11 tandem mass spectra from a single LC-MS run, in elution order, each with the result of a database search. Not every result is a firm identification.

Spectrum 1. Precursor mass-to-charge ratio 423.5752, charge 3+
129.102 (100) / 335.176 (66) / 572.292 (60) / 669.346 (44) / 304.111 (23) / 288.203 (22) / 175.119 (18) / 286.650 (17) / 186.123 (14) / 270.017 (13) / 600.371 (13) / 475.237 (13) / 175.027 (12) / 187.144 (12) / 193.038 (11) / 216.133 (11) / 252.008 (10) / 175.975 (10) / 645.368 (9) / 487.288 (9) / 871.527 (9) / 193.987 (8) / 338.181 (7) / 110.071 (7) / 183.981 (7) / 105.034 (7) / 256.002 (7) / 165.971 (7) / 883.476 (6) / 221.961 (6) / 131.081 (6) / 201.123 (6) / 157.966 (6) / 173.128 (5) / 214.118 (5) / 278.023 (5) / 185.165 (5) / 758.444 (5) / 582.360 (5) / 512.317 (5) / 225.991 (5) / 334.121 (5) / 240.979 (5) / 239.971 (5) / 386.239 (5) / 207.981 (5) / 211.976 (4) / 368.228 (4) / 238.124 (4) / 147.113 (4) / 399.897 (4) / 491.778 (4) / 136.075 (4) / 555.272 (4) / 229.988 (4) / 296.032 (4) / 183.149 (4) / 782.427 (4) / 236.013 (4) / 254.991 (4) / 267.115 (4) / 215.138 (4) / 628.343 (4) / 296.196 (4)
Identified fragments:
175.119 y1+ +R
338.181 y2+ +Y
475.237 y3+ +H
238.124 y3++
572.292 y4+ +P
286.650 y4++
669.346 y5+ +P
335.176 y5++
782.427 y6+ +L
883.476 y7+ +T
491.778 y8++ +V
399.897 y10+++ +SK
386.239 b4+
487.288 b5+ +T
600.371 b6+ +L
555.272 y4-NH3+
368.228 b4-H2O+
582.360 b6-H2O+
131.081 a2+
173.128 VT-CO internal
187.144 TL-CO internal
201.123 VT internal
215.138 TL internal
216.133 SK internal
110.071 imm. H
136.075 imm. Y
Top hit: ASKVTLPPHYR (very high)
Observed mass: 1267.704 Da; Cleavage: one end was not made by the enzyme

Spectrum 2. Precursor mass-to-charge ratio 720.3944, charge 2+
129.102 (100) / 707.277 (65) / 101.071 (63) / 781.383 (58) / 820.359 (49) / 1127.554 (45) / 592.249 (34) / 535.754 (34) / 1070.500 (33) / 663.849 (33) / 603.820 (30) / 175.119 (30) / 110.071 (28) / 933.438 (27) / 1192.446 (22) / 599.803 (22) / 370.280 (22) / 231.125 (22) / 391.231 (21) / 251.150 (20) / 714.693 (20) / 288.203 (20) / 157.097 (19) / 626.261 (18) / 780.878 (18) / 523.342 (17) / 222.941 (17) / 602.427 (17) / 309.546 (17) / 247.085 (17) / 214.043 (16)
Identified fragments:
175.119 y1+ +R
592.249 y5+
707.277 y6+ +N[+0.9840]
820.359 y7+ +L
933.438 y8+ +L
1070.500 y9+ +H
535.754 y9++
599.803 y10++ +K
663.849 y11++ +K
370.280 b3+ +IKK
110.071 imm. H
Top hit: IKKHLLN[+0.9840]GDNMR (very high)
Observed mass: 1438.774 Da

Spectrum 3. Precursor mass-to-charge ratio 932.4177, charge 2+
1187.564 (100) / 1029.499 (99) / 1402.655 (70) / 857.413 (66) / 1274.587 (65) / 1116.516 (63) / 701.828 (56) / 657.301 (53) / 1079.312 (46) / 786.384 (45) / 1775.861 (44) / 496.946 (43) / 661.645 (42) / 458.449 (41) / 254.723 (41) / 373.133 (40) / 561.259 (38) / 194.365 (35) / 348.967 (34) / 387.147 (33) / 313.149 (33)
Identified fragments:
561.259 b5+
786.384 b8+ +PGA
857.413 b9+ +A
1029.499 b11+ +TA
1116.516 b12+ +S
1187.564 b13+ +A
1274.587 b14+ +S
1402.655 b16+ +GA
701.828 b16++
373.133 y4-H2O+
657.301 b15-H2O++
Top hit: SSERTPGAATASASGAAEDGA (high)
Observed mass: 1862.821 Da; Cleavage: one end was not made by the enzyme

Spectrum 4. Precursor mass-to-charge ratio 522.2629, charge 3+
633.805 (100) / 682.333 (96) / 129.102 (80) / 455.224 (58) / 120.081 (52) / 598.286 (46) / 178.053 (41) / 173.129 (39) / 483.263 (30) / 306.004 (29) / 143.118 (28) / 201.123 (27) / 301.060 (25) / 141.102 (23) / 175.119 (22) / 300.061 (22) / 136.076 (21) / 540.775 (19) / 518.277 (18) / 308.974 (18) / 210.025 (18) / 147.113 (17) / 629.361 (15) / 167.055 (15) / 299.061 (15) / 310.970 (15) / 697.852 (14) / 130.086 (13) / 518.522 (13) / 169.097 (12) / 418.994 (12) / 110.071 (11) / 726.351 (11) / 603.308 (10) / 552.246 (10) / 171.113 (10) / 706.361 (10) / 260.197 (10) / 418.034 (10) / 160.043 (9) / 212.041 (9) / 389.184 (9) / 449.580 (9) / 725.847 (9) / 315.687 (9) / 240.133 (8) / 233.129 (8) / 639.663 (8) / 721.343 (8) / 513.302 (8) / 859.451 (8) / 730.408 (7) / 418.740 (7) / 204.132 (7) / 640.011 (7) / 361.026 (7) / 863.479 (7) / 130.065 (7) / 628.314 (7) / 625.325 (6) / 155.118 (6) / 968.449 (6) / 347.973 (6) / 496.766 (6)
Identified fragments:
175.119 y1+ +R
418.740 y6++
483.263 y7++ +E
540.775 y8++ +D
598.286 y9++ +D
633.805 y10++ +A
682.333 y11++ +P
455.224 y11+++
725.847 y12++ +S
201.123 b2+ +LS
706.361 y5-NH3+
173.129 a2+
136.076 imm. Y
726.351 y12++ iso1
Top hit: LSPADDELYQRTR as its M+1 isotope (very high)
Observed mass: 1563.767 Da (M+1 peak)

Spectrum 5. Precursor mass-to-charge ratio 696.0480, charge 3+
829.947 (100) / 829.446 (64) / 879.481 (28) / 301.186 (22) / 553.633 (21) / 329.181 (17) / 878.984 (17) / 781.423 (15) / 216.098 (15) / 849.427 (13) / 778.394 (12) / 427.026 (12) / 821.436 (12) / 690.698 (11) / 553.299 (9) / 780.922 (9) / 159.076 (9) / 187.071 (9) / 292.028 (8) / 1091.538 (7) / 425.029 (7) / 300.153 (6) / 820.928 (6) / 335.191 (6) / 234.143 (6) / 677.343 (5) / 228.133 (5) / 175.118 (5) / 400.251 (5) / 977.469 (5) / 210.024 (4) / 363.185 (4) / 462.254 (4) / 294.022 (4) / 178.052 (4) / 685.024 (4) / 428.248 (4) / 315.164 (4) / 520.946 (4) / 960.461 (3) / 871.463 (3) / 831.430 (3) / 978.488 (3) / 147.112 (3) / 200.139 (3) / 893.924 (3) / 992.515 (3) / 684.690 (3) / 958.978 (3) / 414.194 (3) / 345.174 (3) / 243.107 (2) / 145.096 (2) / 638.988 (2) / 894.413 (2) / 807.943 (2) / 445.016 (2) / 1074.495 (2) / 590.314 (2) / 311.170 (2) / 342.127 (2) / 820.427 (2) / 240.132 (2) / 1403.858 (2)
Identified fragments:
175.118 y1+ +R
780.922 y13++
829.446 y14++ +P
878.984 y15++ +V
159.076 b2+ +TG
216.098 b3+ +G
329.181 b4+ +I
428.248 b5+ +V
820.928 y14-NH3++
311.170 b4-H2O+
301.186 a4+
228.133 GGI internal
240.132 PAA internal
781.423 y13++ iso1
821.436 y14-NH3++ iso1
829.947 y14++ iso1
879.481 y15++ iso1
Top hit: TGGIVPPAAQQLHRENIQR as its M+1 isotope (high)
Observed mass: 2085.122 Da (M+1 peak)

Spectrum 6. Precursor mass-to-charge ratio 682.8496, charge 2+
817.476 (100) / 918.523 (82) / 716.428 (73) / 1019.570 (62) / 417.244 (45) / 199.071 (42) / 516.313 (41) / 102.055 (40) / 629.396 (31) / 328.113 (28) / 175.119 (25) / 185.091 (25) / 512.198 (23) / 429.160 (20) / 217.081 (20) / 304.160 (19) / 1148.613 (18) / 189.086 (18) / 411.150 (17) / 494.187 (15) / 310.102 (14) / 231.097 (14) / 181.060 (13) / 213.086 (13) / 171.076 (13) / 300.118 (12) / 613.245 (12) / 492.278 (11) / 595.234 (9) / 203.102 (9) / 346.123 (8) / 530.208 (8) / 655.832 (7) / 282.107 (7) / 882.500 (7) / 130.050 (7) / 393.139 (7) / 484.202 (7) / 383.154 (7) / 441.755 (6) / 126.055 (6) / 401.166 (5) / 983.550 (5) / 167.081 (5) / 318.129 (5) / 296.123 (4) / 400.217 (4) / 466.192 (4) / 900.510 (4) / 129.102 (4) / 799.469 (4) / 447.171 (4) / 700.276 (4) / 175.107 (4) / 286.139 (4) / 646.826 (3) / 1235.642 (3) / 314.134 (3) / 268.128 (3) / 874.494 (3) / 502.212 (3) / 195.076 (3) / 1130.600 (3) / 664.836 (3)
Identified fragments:
175.119 y1+ +R
304.160 y2+ +E
417.244 y3+ +L
516.313 y4+ +V
629.396 y5+ +L
716.428 y6+ +S
817.476 y7+ +T
918.523 y8+ +T
1019.570 y9+ +T
1148.613 y10+ +E
1235.642 y11+ +S
217.081 b2+ +ES
346.123 b3+ +E
447.171 b4+ +T
400.217 y3-NH3+
799.469 y7-H2O+
900.510 y8-H2O+
1130.600 y10-H2O+
199.071 b2-H2O+
328.113 b3-H2O+
429.160 b4-H2O+
530.208 b5-H2O+
102.055 a1+
189.086 a2+
318.129 a3+
175.107 TT-CO internal
185.091 TT-H2O internal
203.102 TT internal
213.086 ET-H2O internal
231.097 ET internal
Top hit: ESETTTSLVLER (very high)
Observed mass: 1363.685 Da; Cleavage: one end was not made by the enzyme

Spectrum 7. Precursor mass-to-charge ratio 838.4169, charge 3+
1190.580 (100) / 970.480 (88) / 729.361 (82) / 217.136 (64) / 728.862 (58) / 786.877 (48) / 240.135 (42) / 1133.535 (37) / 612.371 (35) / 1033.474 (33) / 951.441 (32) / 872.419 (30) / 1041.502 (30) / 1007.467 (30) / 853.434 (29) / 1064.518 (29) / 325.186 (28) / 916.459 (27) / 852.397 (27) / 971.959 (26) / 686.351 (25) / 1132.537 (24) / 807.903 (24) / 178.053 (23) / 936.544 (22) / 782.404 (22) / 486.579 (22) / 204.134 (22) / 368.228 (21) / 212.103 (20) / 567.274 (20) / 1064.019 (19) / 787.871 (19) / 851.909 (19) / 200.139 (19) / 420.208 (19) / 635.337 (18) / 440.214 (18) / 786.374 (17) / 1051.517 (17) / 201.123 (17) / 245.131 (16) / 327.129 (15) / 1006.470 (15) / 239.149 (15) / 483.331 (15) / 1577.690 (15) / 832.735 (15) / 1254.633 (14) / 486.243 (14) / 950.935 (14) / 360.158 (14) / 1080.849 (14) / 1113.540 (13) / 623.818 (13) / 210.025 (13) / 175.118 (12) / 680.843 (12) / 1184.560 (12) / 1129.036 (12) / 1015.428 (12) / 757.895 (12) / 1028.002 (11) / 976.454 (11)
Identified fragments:
204.134 y2+ +GK
420.208 y4+ +SE
635.337 y6+ +SK
782.404 y7+ +F
853.434 y8+ +A
1041.502 y10+ +GM
950.935 y17++
483.331 b4+
612.371 b5+ +E
936.544 b8+ +PVQ
239.149 b2-H2O+
240.135 b2-NH3+
951.441 y17++ iso1
Top hit: KQLIEPVQYDEQGMAFSKSEGK as its M+1 isotope (low); or KQLIEPVQYDEQ[+0.9840]GMAFSKSEGK (very low)
Either deamidation, or the instrument picked a heavier isotope.
Observed mass: 2512.229 Da (M+1 peak)

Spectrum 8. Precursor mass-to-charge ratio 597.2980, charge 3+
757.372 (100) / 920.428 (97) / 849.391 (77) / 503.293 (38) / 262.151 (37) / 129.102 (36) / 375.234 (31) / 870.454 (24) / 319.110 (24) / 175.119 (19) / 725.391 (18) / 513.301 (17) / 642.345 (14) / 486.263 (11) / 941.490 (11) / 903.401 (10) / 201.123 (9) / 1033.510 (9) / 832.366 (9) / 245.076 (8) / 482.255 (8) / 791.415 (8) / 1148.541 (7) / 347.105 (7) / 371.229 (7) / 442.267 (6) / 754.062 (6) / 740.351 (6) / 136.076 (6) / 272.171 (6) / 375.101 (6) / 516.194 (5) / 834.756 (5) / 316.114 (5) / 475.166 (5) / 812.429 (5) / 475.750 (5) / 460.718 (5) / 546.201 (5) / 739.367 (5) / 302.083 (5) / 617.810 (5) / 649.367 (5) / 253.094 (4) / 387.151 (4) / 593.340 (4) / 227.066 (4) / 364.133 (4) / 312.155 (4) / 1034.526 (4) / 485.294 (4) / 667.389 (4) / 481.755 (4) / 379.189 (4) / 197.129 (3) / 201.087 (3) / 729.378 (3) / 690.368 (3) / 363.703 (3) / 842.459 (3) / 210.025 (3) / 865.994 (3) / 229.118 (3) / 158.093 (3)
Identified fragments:
175.119 y1+ +R
375.234 y3+ +SI
757.372 y6+ +NMH
379.189 y6++
920.428 y7+ +Y
460.718 y7++
442.267 b4+
158.093 y1-NH3+
739.367 y6-H2O+
740.351 y6-NH3+
903.401 y7-NH3+
136.076 imm. Y
Top hit: ALEKQNNAYNMHSIR as its M+1 isotope (low); or EDGLKYYRMMQTVR (very low)
Another sequence also explains some of the peaks.
Observed mass: 1788.872 Da (M+1 peak)

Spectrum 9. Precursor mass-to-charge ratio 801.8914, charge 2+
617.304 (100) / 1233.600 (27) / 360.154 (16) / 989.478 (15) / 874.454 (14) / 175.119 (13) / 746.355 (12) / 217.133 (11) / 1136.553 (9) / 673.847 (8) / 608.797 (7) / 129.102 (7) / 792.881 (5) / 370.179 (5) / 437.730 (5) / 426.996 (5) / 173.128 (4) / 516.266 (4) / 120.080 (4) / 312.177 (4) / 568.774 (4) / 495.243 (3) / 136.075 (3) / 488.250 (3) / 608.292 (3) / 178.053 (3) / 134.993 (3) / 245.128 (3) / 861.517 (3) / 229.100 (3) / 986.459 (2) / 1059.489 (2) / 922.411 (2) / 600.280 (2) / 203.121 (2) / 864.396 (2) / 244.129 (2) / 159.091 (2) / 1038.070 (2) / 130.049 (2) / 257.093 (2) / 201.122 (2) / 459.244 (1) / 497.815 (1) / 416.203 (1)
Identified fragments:
175.119 y1+ +R
312.177 y2+ +H
459.244 y3+ +F
516.266 y4+ +G
617.304 y5+ +T
746.355 y6+ +E
874.454 y7+ +K
437.730 y7++
989.478 y8+ +D
495.243 y8++
1136.553 y9+ +F
568.774 y9++
1233.600 y10+ +P
673.847 y11++ +L
257.093 b2+ +C[+39.9949]I
370.179 b3+ +L
986.459 b8+
600.280 y5-NH3+
608.292 y10-H2O++
608.797 y10-NH3++
229.100 a2+
792.881 precursor-H2O++
217.133 PF-CO internal
244.129 DK internal
245.128 PF internal
360.154 PFD internal
488.250 PFDK internal
120.080 imm. F
Top hit: C[+39.9949]ILPFDKETGFHR (moderate)
Observed mass: 1601.768 Da

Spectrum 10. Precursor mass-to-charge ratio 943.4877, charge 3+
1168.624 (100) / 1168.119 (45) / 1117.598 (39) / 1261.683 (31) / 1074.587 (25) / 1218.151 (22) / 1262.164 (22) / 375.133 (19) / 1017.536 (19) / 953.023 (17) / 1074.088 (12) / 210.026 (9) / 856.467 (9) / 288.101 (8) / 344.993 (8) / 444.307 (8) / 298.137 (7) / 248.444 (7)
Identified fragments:
444.307 y3+ +LRR
953.023 y16++
1017.536 y17++ +E
1074.088 y18++ +L
1117.598 y19++ +S
1168.119 y20++ +T
288.101 b3-H2O+
375.133 b4-H2O+
1074.587 y18++ iso1
1168.624 y20++ iso1
Top hit: SSMSVTSLEAELQAKIQESHPELRR as its M+2 isotope (high)
Observed mass: 2827.441 Da (M+2 peak)

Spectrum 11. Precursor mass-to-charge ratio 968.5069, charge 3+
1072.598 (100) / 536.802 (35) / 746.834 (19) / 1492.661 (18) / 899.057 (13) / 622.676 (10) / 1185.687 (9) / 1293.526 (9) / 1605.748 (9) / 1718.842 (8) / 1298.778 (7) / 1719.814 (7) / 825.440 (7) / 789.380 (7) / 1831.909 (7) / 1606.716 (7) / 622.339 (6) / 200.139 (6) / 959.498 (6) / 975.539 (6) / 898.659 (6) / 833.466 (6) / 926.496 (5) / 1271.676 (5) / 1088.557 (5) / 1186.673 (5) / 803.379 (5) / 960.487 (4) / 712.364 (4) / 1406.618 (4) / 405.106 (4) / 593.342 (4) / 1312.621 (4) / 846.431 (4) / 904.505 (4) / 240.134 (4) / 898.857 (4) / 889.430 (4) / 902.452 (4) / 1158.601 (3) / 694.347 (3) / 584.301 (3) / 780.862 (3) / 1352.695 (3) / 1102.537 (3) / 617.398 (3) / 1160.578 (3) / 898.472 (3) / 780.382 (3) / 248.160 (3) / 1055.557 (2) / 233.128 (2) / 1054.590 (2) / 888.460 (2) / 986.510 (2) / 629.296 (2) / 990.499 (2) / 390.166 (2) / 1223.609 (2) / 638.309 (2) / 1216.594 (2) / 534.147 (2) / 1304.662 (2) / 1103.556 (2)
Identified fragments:
248.160 y2+ +TK
617.398 y5+ +KQL
833.466 y7+ +SE
904.505 y8+ +A
975.539 y9+ +A
1072.598 y10+ +P
536.802 y10++
1185.687 y11+ +I
593.342 y11++
1298.778 y12+ +L
1352.695 y25++
200.139 b2+ +AK
846.431 b8+
1088.557 b10+ +LE
1492.661 b14+
746.834 b14++
1605.748 b15+ +I
803.379 b15++
1718.842 b16+ +L
1831.909 b17+ +I
1054.590 y10-H2O+
1055.557 y10-NH3+
629.296 b6-NH3+
240.134 PAA internal
390.166 PYE internal
405.106 ADCD internal
584.301 PAASEK internal
Top hit: AKPYEGSILEADCDILIPAASEKQLTK (high)
Observed mass: 2902.499 Da

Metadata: Species in the dataset: Homo sapiens and Mus musculus. For digestion, trypsin was used. Instrument = Q Exactive.